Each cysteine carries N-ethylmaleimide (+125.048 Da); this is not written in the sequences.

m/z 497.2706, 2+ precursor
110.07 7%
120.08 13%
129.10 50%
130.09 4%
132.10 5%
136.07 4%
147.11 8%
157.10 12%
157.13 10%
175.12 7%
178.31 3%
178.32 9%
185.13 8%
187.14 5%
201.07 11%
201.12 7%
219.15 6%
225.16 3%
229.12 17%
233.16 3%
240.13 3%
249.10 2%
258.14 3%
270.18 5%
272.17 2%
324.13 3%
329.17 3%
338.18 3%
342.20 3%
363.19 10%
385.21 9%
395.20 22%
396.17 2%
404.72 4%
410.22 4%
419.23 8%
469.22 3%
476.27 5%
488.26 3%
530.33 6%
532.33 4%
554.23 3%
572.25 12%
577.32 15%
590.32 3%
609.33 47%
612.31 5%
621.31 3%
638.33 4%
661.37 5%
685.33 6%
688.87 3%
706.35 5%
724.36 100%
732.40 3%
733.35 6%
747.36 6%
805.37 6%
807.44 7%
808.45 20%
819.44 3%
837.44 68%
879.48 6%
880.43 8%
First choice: GVIDLTGYR
Estimated confidence: 0.99
Also possible: none close
Monoisotopic mass: 992.5291 Da
Matched intensity: 58%
Bonds covered: 6 of 8
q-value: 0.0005
Observed mass: 992.527 Da
Order taken from the database: G1-V2, L5-T6
Labelled peaks:
129.10,a2
136.07,Imm-Y
157.10,b2
175.12,y1
201.12,internal-ID-28
229.12,internal-ID
270.18,b3
338.18,y2
342.20,internal-IDL
385.21,b4
395.20,y3
410.22,y7-18(2+)
419.23,y7(2+)
488.26,precursor-18(2+)
609.33,y5
706.35,y6-18
724.36,y6
837.44,y7

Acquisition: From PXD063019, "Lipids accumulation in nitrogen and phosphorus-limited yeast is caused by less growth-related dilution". Species listed for the study: Yarrowia lipolytica and Rhodotorula toruloides. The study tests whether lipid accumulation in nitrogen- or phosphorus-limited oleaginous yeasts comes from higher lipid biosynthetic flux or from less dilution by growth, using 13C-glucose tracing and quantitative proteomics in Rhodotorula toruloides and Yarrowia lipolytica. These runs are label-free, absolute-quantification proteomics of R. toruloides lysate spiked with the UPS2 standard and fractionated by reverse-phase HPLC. The sample: strain: IFO0880; material: cells; method: label-free data-dependent acquisition, Orbitrap Fusion Lumos. The protease here was trypsin. The peptide ions were fragmented by HCD.